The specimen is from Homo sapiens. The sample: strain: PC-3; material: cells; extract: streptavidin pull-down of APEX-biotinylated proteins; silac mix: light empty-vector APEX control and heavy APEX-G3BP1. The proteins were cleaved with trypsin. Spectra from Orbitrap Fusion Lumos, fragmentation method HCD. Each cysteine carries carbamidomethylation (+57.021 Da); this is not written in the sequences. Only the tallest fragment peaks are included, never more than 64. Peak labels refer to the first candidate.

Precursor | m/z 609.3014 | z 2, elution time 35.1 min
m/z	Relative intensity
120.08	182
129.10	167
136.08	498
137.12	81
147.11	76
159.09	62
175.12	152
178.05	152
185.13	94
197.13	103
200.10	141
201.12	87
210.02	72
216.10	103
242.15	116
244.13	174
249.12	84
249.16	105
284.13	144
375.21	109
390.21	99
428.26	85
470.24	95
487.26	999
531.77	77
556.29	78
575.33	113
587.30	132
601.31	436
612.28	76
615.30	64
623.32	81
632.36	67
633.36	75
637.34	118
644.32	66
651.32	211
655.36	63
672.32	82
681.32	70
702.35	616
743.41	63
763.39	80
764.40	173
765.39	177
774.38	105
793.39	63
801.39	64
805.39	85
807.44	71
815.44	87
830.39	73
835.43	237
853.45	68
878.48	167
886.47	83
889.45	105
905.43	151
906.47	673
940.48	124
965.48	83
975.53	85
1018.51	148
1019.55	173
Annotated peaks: 185.13 y1 +R(+10) | 242.15 y2 +G | 774.38 y7 | 1018.51 y9 +LM | 200.10 b2 +AQ | 905.43 b8 | 612.28 b6-H2O | 120.08 Imm-F
Candidate peptides:
1. AQLMADFQAGR(+10) (0.55)
2. anything else (0.45)
Observed mass: 1216.588 Da